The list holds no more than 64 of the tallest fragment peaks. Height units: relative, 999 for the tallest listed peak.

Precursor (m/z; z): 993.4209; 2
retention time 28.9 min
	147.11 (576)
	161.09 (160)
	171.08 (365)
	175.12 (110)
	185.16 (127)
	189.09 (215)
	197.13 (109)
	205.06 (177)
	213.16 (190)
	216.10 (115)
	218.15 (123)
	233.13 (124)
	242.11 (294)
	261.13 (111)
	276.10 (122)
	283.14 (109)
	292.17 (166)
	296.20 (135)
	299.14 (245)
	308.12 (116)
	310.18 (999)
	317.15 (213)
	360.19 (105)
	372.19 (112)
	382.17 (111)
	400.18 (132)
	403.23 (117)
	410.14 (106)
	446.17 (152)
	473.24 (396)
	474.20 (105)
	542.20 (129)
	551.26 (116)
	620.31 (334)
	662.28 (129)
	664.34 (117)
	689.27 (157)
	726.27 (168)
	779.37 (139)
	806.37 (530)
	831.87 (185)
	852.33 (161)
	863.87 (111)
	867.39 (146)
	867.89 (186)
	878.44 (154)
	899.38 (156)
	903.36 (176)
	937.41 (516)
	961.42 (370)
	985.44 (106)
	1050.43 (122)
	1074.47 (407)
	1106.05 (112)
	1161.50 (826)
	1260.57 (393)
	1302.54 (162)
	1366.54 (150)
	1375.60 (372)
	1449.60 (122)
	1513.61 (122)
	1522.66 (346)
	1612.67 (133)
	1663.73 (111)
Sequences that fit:
* TSAGM[Oxidation]FDVSHMGEFYYK, 99%
Modified residues: oxidation on M5; Theoretical neutral mass: 1984.8335 Da; Intensity explained: 77%; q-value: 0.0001; From protein: Aminomethyltransferase (gcvT, B5Y9D5); Residues: 43-59; Taxon: Coprothermobacter proteolyticus; Precursor neutral mass: 1984.827 Da; Residues the ladder does not order: T1-S2, G12-E13
Peak identities: y2 = 310.18; y9 = 1161.50; y1 = 147.11; y6 = 806.37; y7 = 937.41; y8 = 1074.47; y3 = 473.24; y10 = 1260.57; y11 = 1375.60; precursor-CH4SO++ = 961.42; b2-H2O = 171.08; y12 = 1522.66; y4 = 620.31; b3-H2O = 242.11; b4-H2O = 299.14; b2 = 189.09; b4 = 317.15; y15-CH4SO++ 13C = 867.89; y14-CH4SO++ = 831.87; int(GM[Oxidation]) = 205.06; b7 = 726.27; y2-H2O = 292.17; b13-CH4SO = 1302.54; a2 = 161.09; y15++ = 899.38; b5-H2O = 446.17; b13 = 1366.54; y15-CH4SO++ = 867.39; b15-CH4SO = 1612.67; b5-CH4SO = 400.18; b7-CH4SO = 662.28; b14 = 1513.61; b14-CH4SO = 1449.60; int(AGM[Oxidation]) = 276.10; int(SAG) = 216.10; y14++ = 863.87; int(M[Oxidation]FD) = 410.14; b10-CH4SO = 985.44; int(FYY) = 474.20

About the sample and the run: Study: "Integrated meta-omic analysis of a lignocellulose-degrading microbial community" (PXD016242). Conditions of this sample: organism: SEM1b microbial consortium (Ruminiclostridium thermocellum, Coprothermobacter proteolyticus, Methanothermobacter thermautotrophicus and others); material: cells from culture; medium: spruce cellulose medium; time: 13 h. Digestion of the proteins employed trypsin. MS instrument: Q Exactive | fragmentation: HCD.